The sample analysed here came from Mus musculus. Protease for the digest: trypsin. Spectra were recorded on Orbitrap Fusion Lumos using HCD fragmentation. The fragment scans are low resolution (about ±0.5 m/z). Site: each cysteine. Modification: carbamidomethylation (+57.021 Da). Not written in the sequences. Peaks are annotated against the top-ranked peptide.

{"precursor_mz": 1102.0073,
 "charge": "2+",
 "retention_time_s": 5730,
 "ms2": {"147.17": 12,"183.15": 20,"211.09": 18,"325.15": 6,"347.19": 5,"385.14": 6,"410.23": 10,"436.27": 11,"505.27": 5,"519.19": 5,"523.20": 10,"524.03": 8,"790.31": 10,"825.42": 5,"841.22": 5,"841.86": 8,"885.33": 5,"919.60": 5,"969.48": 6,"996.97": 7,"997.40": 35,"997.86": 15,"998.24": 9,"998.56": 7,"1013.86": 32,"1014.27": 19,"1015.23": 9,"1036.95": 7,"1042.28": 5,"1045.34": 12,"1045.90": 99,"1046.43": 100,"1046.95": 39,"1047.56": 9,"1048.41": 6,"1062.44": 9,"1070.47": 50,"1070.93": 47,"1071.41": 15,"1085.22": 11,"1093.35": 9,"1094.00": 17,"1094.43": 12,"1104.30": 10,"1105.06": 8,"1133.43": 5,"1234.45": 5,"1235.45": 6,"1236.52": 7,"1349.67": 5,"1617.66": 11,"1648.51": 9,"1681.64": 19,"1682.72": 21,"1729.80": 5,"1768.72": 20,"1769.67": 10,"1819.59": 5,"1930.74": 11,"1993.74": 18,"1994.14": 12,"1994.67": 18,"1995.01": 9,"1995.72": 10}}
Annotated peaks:
y9: 1046.43
y10 +S: 1133.43
y11 +T: 1234.45
y12 +D: 1349.67
y15 2+ +PSM(ox): 841.22
y18 2+ +PQS: 997.40
y19 2+ +P: 1045.90
b2 +LP: 211.09
b4 +PQ: 436.27
b5 +S: 523.20
b9: 969.48
b10 +T: 1070.47
b5-H2O: 505.27
b12-H2O: 1236.52
a2: 183.15
p-H2O 2+: 1093.35
Likeliest peptide: LPPQSPSM(ox)DTSPCPSSPVFR
Confidence: strong, 90%
Chemical formula: C94H147N25O32S2 | Precursor error: -3.9 ppm | Matched intensity: 40% | Bond coverage: 8 of 19 | Organism: Mus musculus | Order not shown by the fragments: P3-Q4, P6-M8, P12-R20